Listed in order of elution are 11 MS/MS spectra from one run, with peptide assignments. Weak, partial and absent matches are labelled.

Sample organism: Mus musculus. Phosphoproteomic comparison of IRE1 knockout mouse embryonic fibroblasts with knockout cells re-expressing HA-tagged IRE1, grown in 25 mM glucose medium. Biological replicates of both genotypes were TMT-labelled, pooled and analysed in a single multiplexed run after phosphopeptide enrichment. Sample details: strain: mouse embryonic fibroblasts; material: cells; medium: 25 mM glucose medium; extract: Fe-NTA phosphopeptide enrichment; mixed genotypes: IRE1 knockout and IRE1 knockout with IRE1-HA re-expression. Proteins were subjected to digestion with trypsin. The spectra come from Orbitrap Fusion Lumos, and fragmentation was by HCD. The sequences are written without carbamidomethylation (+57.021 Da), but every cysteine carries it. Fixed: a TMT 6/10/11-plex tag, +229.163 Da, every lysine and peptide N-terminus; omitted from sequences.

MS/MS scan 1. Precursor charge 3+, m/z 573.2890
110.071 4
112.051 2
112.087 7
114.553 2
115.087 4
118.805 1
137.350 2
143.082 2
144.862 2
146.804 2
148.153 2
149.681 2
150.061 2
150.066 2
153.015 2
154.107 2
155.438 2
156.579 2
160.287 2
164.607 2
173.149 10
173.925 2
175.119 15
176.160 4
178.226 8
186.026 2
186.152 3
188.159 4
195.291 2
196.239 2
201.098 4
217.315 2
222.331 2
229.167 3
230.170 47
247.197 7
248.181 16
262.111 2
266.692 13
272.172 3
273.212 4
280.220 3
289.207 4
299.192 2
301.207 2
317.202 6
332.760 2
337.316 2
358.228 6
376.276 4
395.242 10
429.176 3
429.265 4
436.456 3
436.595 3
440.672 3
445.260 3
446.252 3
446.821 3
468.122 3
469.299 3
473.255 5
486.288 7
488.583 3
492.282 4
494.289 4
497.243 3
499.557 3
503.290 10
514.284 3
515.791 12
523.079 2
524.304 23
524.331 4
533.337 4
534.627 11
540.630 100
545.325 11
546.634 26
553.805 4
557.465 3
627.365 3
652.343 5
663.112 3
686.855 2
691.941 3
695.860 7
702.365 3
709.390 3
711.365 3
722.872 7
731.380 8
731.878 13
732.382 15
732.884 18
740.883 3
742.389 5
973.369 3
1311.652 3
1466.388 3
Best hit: SQS[Phospho]TSEQEKR
Assignment confidence: 0.95
Ions assigned:
| m/z | ion |
|---|---|
| 112.087 | Imm-R-NH3 |
| 175.119 | y1 |
| 230.170 | whole tag |
| 266.692 | y2++ |
| 289.207 | a1 |
| 317.202 | b1 |
| 395.242 | y4++ |
| 445.260 | b2 |
| 514.284 | b3-H3PO4 |
| 540.630 | precursor-H3PO4+++ |
| 553.805 | y7++ |
| 652.343 | y9-H3PO4++ |
| 702.365 | b5-H3PO4 |

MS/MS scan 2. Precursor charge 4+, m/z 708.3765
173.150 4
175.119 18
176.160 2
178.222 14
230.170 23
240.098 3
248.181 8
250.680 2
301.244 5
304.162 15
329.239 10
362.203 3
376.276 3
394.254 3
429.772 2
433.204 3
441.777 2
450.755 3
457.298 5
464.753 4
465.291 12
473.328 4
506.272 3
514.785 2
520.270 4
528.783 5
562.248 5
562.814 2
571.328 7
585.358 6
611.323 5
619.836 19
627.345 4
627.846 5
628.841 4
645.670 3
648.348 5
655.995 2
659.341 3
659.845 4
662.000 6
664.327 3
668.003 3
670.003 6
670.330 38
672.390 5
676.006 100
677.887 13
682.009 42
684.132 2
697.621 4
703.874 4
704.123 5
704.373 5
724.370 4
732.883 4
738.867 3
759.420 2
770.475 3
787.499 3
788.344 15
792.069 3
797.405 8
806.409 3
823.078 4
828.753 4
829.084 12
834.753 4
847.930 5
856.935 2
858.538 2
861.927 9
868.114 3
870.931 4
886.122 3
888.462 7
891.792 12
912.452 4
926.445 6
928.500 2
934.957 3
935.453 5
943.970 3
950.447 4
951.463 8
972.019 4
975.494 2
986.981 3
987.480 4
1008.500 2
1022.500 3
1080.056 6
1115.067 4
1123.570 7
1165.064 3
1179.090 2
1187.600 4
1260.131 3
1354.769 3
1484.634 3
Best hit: VQQSSESSGNSRPQAEAAPGTKR
Assignment confidence: 0.99
Ions assigned:
| m/z | ion |
|---|---|
| 175.119 | y1 |
| 230.170 | whole tag |
| 301.244 | a1 |
| 329.239 | b1 |
| 394.254 | y5++ |
| 429.772 | y6++ |
| 457.298 | b2 |
| 465.291 | y7++ |
| 585.358 | b3 |
| 648.348 | y17+++ |
| 672.390 | b4 |
| 677.887 | y11++ |
| 703.874 | precursor-H2O++++ |
| 704.123 | precursor-NH3++++ |
| 704.373 | precursor-NH3++++ iso1 |
| 738.867 | b12++ |
| 759.420 | b5 |
| 770.475 | y5-NH3 |
| 787.499 | y5 |
| 792.069 | y21+++ |
| 834.753 | y22+++ |
| 858.538 | y6 |
| 886.122 | b22+++ |
| 888.462 | b6 |
| 928.500 | y16++ |
| 951.463 | b16++ |
| 972.019 | y17++ |
| 975.494 | b7 |
| 986.981 | b17++ |
| 987.480 | b17++ iso1 |
| 1022.500 | b18++ |
| 1080.056 | y19++ |
| 1115.067 | y20-NH3++ |
| 1123.570 | y20++ |
| 1179.090 | y21-NH3++ |
| 1187.600 | y21++ |
| 1354.769 | y11 |

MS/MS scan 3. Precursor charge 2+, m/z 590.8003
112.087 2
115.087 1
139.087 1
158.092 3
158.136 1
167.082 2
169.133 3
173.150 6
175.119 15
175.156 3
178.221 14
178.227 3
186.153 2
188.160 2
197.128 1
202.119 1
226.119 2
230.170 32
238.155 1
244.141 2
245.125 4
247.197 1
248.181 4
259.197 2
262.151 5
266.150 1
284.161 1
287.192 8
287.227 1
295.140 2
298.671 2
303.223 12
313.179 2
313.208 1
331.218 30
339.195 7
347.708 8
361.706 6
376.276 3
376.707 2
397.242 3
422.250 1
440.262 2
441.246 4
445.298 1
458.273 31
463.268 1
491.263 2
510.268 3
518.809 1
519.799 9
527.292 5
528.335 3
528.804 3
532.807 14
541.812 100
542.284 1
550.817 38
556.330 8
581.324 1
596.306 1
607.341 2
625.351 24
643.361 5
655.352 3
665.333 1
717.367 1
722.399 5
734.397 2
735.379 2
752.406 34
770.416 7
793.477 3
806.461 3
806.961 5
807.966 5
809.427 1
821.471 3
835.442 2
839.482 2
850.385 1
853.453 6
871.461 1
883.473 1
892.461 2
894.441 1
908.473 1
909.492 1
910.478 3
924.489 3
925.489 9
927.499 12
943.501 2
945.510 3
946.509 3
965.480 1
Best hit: TPQS[Phospho]PVSR
Assignment confidence: 0.99
Ions assigned:
| m/z | ion |
|---|---|
| 112.087 | Imm-R-NH3 |
| 158.092 | y1-NH3 |
| 169.133 | int(PV-CO) |
| 175.119 | y1 |
| 197.128 | int(PV) |
| 226.119 | int(PQ) |
| 230.170 | whole tag |
| 244.141 | y2-H2O |
| 245.125 | y2-NH3 |
| 262.151 | y2 |
| 266.150 | int(PVS-H2O) |
| 284.161 | int(PVS) |
| 303.223 | a1 |
| 331.218 | b1 |
| 376.707 | y7-H3PO4++ |
| 440.262 | y4-H2O |
| 441.246 | y4-NH3 |
| 458.273 | y4 |
| 527.292 | y5-H3PO4 |
| 528.335 | a3 |
| 541.812 | precursor-H3PO4++ |
| 556.330 | b3 |
| 625.351 | b4-H3PO4 |
| 655.352 | y6-H3PO4 |
| 722.399 | b5-H3PO4 |
| 752.406 | y7-H3PO4 |
| 821.471 | b6-H3PO4 |
| 850.385 | y7 |

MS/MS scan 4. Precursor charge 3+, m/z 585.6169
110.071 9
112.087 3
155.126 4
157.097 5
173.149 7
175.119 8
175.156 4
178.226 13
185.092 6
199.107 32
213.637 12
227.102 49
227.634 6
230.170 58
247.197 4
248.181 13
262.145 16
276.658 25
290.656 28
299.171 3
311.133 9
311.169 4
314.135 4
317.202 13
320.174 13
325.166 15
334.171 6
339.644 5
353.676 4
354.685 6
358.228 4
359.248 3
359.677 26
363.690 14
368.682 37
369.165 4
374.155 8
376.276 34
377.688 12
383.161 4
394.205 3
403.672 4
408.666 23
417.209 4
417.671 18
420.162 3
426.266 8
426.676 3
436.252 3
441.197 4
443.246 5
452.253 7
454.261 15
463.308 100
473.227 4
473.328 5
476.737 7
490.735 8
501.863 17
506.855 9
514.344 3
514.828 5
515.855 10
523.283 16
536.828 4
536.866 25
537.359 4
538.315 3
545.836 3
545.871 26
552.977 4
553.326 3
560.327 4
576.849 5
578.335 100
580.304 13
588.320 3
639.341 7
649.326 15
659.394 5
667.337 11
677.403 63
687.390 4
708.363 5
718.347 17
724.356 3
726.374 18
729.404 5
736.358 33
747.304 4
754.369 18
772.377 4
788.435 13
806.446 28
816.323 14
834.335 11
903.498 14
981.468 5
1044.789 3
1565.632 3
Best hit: SHS[Phospho]GSSPEVDSK
Assignment confidence: 0.99
Ions assigned:
| m/z | ion |
|---|---|
| 110.071 | Imm-H |
| 157.097 | int(SP-CO) |
| 185.092 | int(SP) |
| 199.107 | int(PE-CO) |
| 227.102 | int(PE) |
| 227.634 | b2++ |
| 230.170 | whole tag |
| 262.145 | b3-H3PO4++ |
| 290.656 | b4-H3PO4++ |
| 311.133 | b3++ |
| 314.135 | int(SPE) |
| 317.202 | b1 |
| 334.171 | b5-H3PO4++ |
| 339.644 | b4++ |
| 359.248 | y1-NH3 |
| 374.155 | b5-H2O++ |
| 376.276 | y1 |
| 377.688 | b6-H3PO4++ |
| 383.161 | b5++ |
| 417.671 | b6-H2O++ |
| 426.266 | a2 |
| 426.676 | b6++ |
| 436.252 | b2-H2O |
| 441.197 | int(PEVD) |
| 443.246 | y6-H2O++ |
| 452.253 | y6++ |
| 454.261 | b2 |
| 463.308 | y2 |
| 490.735 | b8-H3PO4++ |
| 523.283 | b3-H3PO4 |
| 560.327 | y3-H2O |
| 578.335 | y3 |
| 580.304 | b4-H3PO4 |
| 659.394 | y4-H2O |
| 667.337 | b5-H3PO4 |
| 677.403 | y4 |
| 747.304 | b5-H2O |
| 754.369 | b6-H3PO4 |
| 788.435 | y5-H2O |
| 806.446 | y5 |
| 834.335 | b6-H2O |
| 903.498 | y6 |

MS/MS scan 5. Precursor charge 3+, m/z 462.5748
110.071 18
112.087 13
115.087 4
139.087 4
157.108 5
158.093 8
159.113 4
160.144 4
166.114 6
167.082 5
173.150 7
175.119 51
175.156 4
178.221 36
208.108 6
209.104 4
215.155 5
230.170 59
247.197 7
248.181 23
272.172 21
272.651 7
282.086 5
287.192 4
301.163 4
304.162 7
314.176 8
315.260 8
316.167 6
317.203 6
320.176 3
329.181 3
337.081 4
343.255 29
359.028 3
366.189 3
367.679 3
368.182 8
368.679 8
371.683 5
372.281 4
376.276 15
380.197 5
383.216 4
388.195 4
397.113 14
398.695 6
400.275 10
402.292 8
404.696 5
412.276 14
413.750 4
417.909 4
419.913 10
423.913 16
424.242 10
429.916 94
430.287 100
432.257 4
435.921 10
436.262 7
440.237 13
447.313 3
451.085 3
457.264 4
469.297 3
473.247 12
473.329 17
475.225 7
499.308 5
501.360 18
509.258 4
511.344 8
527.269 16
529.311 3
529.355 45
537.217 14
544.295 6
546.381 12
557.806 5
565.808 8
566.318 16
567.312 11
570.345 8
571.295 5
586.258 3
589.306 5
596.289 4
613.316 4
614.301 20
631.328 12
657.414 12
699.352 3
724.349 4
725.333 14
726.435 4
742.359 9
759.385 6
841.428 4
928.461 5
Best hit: LSVQSSGS[Phospho]RR
Assignment confidence: 0.80
Alternative assignments: LSVQSS[Phospho]GSRR [0.20]
The fragments leave the site open.
Ions assigned, assuming the first:
| m/z | ion |
|---|---|
| 112.087 | Imm-R-NH3 |
| 157.108 | y1-H2O |
| 158.093 | y1-NH3 |
| 166.114 | y2++ |
| 175.119 | y1 |
| 230.170 | whole tag |
| 272.651 | y5-H3PO4++ |
| 315.260 | a1 |
| 316.167 | y6-H3PO4++ |
| 343.255 | b1 |
| 380.197 | y7-H3PO4++ |
| 402.292 | a2 |
| 412.276 | b2-H2O |
| 429.916 | precursor-H3PO4+++ |
| 430.287 | b2 |
| 457.264 | y4-H3PO4 |
| 473.247 | y9-H3PO4++ |
| 501.360 | a3 |
| 511.344 | b3-H2O |
| 529.355 | b3 |
| 544.295 | y5-H3PO4 |
| 631.328 | y6-H3PO4 |
| 657.414 | b4 |
| 726.435 | b5-H2O |
| 759.385 | y7-H3PO4 |

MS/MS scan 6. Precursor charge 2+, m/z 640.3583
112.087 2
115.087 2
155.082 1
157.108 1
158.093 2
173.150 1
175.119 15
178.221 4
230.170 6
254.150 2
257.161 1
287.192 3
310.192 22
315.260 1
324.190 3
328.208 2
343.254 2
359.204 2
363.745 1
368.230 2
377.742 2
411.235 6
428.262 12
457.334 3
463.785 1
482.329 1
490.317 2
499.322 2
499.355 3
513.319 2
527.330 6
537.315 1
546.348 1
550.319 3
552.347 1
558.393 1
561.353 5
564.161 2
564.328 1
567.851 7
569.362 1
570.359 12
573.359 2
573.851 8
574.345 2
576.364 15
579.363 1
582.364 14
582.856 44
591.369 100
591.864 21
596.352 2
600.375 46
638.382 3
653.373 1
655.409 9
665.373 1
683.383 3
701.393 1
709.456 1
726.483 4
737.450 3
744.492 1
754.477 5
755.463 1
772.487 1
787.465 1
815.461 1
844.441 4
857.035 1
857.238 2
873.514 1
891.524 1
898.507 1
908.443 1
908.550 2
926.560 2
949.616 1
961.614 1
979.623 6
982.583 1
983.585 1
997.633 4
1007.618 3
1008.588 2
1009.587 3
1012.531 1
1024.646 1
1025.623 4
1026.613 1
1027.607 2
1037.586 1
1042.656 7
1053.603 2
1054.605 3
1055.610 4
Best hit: LRSS[Phospho]VPGVR
Assignment confidence: 0.95
Ions assigned:
| m/z | ion |
|---|---|
| 112.087 | Imm-R-NH3 |
| 157.108 | y1-H2O |
| 158.093 | y1-NH3 |
| 175.119 | y1 |
| 230.170 | whole tag |
| 254.150 | int(VPG) |
| 257.161 | y2-NH3 |
| 315.260 | a1 |
| 328.208 | b4-H3PO4++ |
| 343.254 | b1 |
| 377.742 | b5-H3PO4++ |
| 411.235 | y4-NH3 |
| 428.262 | y4 |
| 482.329 | b2-NH3 |
| 499.355 | b2 |
| 527.330 | y5 |
| 558.393 | a3 |
| 569.362 | b3-NH3 |
| 591.369 | precursor-H3PO4++ |
| 596.352 | y6-H3PO4 |
| 655.409 | b4-H3PO4 |
| 683.383 | y7-H3PO4 |
| 754.477 | b5-H3PO4 |
| 908.550 | b7-H3PO4 |
| 1007.618 | b8-H3PO4 |

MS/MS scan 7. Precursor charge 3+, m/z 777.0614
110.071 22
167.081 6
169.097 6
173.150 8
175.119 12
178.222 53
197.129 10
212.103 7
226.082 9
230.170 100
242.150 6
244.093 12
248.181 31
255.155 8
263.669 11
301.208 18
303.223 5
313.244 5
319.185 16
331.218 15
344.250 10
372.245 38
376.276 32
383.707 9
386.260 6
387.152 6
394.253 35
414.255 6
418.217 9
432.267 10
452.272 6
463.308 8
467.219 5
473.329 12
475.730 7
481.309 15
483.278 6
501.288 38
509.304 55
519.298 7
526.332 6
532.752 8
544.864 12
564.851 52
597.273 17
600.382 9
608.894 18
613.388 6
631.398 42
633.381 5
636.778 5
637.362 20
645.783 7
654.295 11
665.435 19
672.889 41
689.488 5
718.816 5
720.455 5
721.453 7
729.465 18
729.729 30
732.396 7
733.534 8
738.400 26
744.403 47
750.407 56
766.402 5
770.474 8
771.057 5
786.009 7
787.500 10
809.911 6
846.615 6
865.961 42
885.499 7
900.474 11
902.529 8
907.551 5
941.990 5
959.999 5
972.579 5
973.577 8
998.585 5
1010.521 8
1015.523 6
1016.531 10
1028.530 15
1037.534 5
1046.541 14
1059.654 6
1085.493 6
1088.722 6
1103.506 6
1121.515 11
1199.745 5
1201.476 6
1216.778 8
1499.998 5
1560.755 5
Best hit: TTS[Phospho]PSSDTDLLDRPASK
Assignment confidence: 0.85
Alternative assignments: TTSPS[Phospho]SDTDLLDRPASK [0.10]; TTSPSS[Phospho]DTDLLDRPASK [0.05]
The fragments leave the site open.
Ions assigned, assuming the first:
| m/z | ion |
|---|---|
| 230.170 | whole tag |
| 303.223 | a1 |
| 331.218 | b1 |
| 376.276 | y1 |
| 387.152 | int(PSSD) |
| 394.253 | y5++ |
| 414.255 | b2-H2O |
| 432.267 | b2 |
| 463.308 | y2 |
| 501.288 | b3-H3PO4 |
| 564.851 | y8++ |
| 613.388 | y4-H2O |
| 631.398 | y4 |
| 672.889 | y10++ |
| 744.403 | precursor-H3PO4+++ |
| 770.474 | y5-NH3 |
| 771.057 | precursor-H2O+++ |
| 787.500 | y5 |
| 865.961 | y14++ |
| 885.499 | y6-NH3 |
| 900.474 | y15-H3PO4++ |
| 902.529 | y6 |
| 998.585 | y7-NH3 |
| 1103.506 | b9-H3PO4 |
| 1201.476 | b9 |

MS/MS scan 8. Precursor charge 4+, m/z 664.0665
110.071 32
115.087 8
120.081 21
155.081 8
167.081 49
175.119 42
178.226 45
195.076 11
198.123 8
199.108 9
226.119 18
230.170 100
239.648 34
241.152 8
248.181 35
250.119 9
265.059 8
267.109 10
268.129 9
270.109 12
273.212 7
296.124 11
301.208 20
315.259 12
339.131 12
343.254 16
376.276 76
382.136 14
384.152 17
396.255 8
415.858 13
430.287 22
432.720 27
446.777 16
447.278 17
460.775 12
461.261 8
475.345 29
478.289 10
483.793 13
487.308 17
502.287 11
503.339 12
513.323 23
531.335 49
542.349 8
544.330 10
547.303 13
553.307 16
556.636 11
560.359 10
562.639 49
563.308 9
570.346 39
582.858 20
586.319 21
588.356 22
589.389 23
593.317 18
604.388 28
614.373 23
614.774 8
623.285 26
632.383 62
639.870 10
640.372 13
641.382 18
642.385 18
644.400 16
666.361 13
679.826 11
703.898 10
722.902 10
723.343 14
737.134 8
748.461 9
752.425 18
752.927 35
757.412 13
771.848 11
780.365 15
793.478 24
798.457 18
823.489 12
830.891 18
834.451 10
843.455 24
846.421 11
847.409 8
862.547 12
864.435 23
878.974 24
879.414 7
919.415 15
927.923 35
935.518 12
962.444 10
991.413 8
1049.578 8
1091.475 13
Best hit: LSTTPS[Phospho]PTNSLHEDGVDDFRR
Assignment confidence: 0.98
Ions assigned:
| m/z | ion |
|---|---|
| 110.071 | Imm-H |
| 120.081 | Imm-F |
| 175.119 | y1 |
| 230.170 | whole tag |
| 239.648 | y3++ |
| 315.259 | a1 |
| 343.254 | b1 |
| 382.136 | int(HED) |
| 415.858 | y10+++ |
| 430.287 | b2 |
| 432.720 | y7++ |
| 461.261 | y3-NH3 |
| 478.289 | y3 |
| 503.339 | a3 |
| 513.323 | b3-H2O |
| 531.335 | b3 |
| 593.317 | y4 |
| 604.388 | a4 |
| 614.373 | b4-H2O |
| 614.774 | y10-NH3++ |
| 623.285 | y10++ |
| 632.383 | b4 |
| 679.826 | y11++ |
| 723.343 | y12++ |
| 771.848 | y13-NH3++ |
| 780.365 | y13++ |
| 798.457 | b6-H3PO4 |
| 830.891 | y14++ |
| 846.421 | y7-H2O |
| 847.409 | y7-NH3 |
| 864.435 | y7 |
| 879.414 | y15++ |
| 1091.475 | y9-NH3 |

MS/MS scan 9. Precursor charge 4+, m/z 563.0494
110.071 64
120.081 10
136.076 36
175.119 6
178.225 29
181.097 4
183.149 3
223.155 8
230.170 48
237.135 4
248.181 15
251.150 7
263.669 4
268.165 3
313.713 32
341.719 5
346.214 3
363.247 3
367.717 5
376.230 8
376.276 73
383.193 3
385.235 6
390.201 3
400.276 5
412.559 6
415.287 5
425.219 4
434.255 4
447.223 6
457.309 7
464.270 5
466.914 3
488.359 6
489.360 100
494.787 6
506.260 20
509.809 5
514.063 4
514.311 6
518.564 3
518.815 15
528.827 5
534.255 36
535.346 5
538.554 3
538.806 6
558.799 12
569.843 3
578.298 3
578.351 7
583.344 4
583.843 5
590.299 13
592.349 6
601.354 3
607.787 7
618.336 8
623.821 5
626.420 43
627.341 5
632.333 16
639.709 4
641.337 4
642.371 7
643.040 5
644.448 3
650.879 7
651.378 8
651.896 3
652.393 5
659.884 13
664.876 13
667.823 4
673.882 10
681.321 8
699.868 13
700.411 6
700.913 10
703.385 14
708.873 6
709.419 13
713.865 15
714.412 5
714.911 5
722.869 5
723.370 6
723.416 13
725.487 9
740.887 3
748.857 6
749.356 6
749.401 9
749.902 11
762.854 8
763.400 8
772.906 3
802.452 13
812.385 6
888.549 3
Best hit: ARS[Phospho]RS[Phospho]PLGFYVHLK
Assignment confidence: 0.99
Ions assigned:
| m/z | ion |
|---|---|
| 110.071 | Imm-H |
| 120.081 | Imm-F |
| 136.076 | Imm-Y |
| 223.155 | int(HL-CO) |
| 230.170 | whole tag |
| 237.135 | int(VH) |
| 251.150 | int(HL) |
| 263.669 | b3-H3PO4++ |
| 268.165 | int(PLG) |
| 313.713 | y3++ |
| 341.719 | b4-H3PO4++ |
| 363.247 | y4++ |
| 376.276 | y1 |
| 425.219 | b5-H3PO4++ |
| 457.309 | b2 |
| 489.360 | y2 |
| 538.554 | precursor-H3PO4++++ |
| 538.806 | precursor-H3PO4++++ iso1 |
| 558.799 | precursor-NH3++++ |
| 578.298 | int(PLGFY) |
| 607.787 | b8++ |
| 626.420 | y3 |
| 632.333 | b9-H3PO4++ |
| 651.896 | y9++ |
| 652.393 | y9++ iso1 |
| 681.321 | b9++ |
| 713.865 | b10-H3PO4++ |
| 725.487 | y4 |
| 762.854 | b10++ |
| 763.400 | b11-H3PO4++ |
| 812.385 | b11++ |
| 888.549 | y5 |

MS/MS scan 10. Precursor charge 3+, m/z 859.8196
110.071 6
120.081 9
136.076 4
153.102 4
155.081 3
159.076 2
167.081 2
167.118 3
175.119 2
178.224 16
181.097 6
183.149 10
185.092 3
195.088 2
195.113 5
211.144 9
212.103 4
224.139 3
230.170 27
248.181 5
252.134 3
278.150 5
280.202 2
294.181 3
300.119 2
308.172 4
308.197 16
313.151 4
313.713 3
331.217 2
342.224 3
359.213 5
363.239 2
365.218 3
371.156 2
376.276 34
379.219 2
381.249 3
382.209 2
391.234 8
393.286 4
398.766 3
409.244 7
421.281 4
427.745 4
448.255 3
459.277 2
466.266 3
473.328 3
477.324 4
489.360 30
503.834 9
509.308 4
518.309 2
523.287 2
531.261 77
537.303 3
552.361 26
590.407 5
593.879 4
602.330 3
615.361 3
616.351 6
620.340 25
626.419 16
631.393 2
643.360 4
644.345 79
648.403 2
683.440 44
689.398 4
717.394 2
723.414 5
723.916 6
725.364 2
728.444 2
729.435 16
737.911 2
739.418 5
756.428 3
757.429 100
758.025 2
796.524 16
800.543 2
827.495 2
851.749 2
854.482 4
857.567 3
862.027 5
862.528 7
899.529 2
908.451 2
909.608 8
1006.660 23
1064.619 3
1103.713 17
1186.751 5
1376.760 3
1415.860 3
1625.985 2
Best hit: EGDIIPPLTGAT[Phospho]PPLIGHLK
Assignment confidence: 0.98
Ions assigned:
| m/z | ion |
|---|---|
| 110.071 | Imm-H |
| 159.076 | int(TG) |
| 167.118 | int(PP-CO) |
| 183.149 | int(IP-CO) |
| 195.088 | int(GH) |
| 195.113 | int(PP) |
| 211.144 | int(IP) |
| 230.170 | whole tag |
| 308.172 | int(IGH) |
| 308.197 | int(IPP) |
| 313.713 | y3++ |
| 331.217 | a1 |
| 342.224 | y4++ |
| 359.213 | b1 |
| 376.276 | y1 |
| 381.249 | int(PLIG) |
| 398.766 | y5++ |
| 409.244 | int(PPLT) |
| 421.281 | int(IIPP) |
| 466.266 | int(PPLTG) |
| 489.360 | y2 |
| 503.834 | y7++ |
| 518.309 | int(PLIGH) |
| 531.261 | b3 |
| 537.303 | int(PPLTGA) |
| 552.361 | y8++ |
| 593.879 | y9-H3PO4++ |
| 615.361 | int(PPLIGH) |
| 616.351 | a4 |
| 626.419 | y3 |
| 631.393 | int(PLIGHL) |
| 644.345 | b4 |
| 683.440 | y4 |
| 729.435 | a5 |
| 739.418 | b5-H2O |
| 757.429 | b5 |
| 796.524 | y5 |
| 854.482 | b6 |
| 862.027 | y15-H3PO4++ |
| 862.528 | y15-H3PO4++ iso1 |
| 909.608 | y6 |
| 1006.660 | y7 |
| 1064.619 | b8 |
| 1103.713 | y8 |
| 1186.751 | y9-H3PO4 |
| 1376.760 | b12-H3PO4 |
| 1415.860 | y12-H3PO4 |
| 1625.985 | y14-H3PO4 |

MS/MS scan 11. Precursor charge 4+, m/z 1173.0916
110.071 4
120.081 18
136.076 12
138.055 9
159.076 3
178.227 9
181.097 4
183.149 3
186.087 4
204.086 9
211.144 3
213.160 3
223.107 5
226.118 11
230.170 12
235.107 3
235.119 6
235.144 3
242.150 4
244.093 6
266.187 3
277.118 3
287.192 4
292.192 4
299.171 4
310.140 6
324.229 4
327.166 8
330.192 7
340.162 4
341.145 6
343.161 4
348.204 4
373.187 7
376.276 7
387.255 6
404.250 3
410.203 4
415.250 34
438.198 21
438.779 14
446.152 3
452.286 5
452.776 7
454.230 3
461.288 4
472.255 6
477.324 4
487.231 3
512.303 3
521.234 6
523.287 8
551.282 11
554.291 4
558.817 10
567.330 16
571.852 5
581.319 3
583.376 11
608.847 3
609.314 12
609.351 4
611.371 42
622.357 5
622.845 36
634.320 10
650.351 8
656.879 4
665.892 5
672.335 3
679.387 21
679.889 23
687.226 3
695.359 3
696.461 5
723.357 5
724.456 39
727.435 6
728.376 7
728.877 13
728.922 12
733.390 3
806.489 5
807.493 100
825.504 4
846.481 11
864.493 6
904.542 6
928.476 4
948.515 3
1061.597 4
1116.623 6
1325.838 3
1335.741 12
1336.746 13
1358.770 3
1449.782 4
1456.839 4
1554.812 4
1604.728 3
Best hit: GQPVLT[Phospho]PPDQLVIANIDQSDFEGFSYVNPQFVHPILQSAV
Assignment confidence: 0.90
Ions assigned:
| m/z | ion |
|---|---|
| 110.071 | Imm-H |
| 120.081 | Imm-F |
| 136.076 | Imm-Y |
| 230.170 | whole tag |
| 287.192 | b1 |
| 299.171 | int(IAN) |
| 310.140 | int(PPD) |
| 324.229 | int(PIL) |
| 340.162 | int(NPQ) |
| 341.145 | int(PDQ) |
| 343.161 | int(NID) |
| 348.204 | int(HPI) |
| 373.187 | int(PQF) |
| 387.255 | a2 |
| 415.250 | b2 |
| 438.198 | int(PPDQ) |
| 446.152 | int(DQSD) |
| 452.286 | int(PILQ) |
| 454.230 | int(PDQL) |
| 461.288 | int(HPIL) |
| 472.255 | int(PQFV) |
| 487.231 | int(NPQF) |
| 512.303 | b3 |
| 551.282 | int(PPDQL) |
| 583.376 | a4 |
| 609.314 | int(PQFVH) |
| 611.371 | b4 |
| 650.351 | int(PPDQLV) |
| 696.461 | a5 |
| 724.456 | b5 |
| 727.435 | y7 |
| 807.493 | b6-H3PO4 |
| 846.481 | y8-H2O |
| 864.493 | y8 |
| 904.542 | b7-H3PO4 |
| 1116.623 | b9-H3PO4 |
| 1335.741 | y12 |
| 1336.746 | y12 iso1 |
| 1449.782 | y13 |
| 1456.839 | b12-H3PO4 |
| 1554.812 | b12 |